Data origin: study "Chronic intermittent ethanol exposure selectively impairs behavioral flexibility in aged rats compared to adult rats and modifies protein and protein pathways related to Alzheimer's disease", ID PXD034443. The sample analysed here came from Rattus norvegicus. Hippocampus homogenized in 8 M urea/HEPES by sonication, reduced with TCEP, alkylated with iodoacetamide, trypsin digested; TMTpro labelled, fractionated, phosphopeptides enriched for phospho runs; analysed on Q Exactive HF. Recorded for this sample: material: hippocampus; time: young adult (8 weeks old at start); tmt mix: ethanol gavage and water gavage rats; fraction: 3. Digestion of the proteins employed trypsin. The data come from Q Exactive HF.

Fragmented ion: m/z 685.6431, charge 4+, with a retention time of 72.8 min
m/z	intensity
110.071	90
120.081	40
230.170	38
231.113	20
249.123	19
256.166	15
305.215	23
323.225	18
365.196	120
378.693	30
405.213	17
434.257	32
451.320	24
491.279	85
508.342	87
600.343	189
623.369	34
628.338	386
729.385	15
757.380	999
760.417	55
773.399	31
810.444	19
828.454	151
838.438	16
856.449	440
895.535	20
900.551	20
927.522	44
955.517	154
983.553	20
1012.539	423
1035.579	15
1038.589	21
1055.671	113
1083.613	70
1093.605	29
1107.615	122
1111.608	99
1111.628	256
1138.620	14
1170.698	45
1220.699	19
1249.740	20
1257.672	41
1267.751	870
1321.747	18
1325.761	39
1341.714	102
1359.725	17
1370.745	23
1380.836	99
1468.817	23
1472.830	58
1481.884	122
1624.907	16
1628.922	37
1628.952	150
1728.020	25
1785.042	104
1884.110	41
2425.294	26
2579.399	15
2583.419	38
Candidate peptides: {"[TMTpro]-EGHEVVGVFTIPDK[TMTpro]DGK[TMTpro]": "confident"}
Modified residues: a TMTpro tag on the N-terminus, a TMTpro tag on K14 and a TMTpro tag on K17
Explained intensity: 85%
Cleavages seen: 16 of 16
Precursor neutral mass: 2738.543 Da
Stretches of unproven order: none
Explained peaks: 451.320 (y1 +K[TMTpro]); 508.342 (y2 +G); 623.369 (y3 +D); 1055.671 (y4 +K[TMTpro]); 1170.698 (y5 +D); 1267.751 (y6 +P); 1380.836 (y7 +I); 1481.884 (y8 +T); 1628.952 (y9 +F); 1728.020 (y10 +V); 1785.042 (y11 +G); 1884.110 (y12 +V); 434.257 (b1 +[TMTpro]-E); 491.279 (b2 +G); 628.338 (b3 +H); 757.380 (b4 +E); 856.449 (b5 +V); 955.517 (b6 +V); 1012.539 (b7 +G); 1111.608 (b8 +V); 1359.725 (b10 +FT); 1249.740 (y6-H2O); 838.438 (b5-H2O); 1093.605 (b8-H2O); 1341.714 (b10-H2O); 1107.615 (b15-H2O++); 600.343 (a3); 729.385 (a4); 828.454 (a5); 927.522 (a6); 1083.613 (a8); 231.113 (int FT-H2O); 249.123 (int FT); 256.166 (int VVG); 405.213 (int GVFT); 760.417 (int PDK[TMTpro]D); 110.071 (immonium H); 120.081 (immonium F); 305.215 (intact tag)